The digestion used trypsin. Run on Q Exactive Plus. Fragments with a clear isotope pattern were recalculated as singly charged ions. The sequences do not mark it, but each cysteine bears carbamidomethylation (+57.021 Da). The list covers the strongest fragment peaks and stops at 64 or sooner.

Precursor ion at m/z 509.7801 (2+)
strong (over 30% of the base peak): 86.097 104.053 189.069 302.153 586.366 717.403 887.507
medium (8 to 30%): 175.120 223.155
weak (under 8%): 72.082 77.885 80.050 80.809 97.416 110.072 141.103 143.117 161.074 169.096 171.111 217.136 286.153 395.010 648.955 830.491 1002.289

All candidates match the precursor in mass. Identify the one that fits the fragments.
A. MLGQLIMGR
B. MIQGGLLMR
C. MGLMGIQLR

C, namely MGLMGIQLR. A count of matched b and y ions gives 4 for A, 2 for B and 7 for C.

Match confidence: 0.99
Peak annotations:
86.097	immonium L/I
104.053	immonium M
143.117	internal GL-CO
161.074	a2
171.111	internal GL
175.120	y1
189.069	b2
302.153	b3
586.366	y5
717.403	y6
830.491	y7
887.507	y8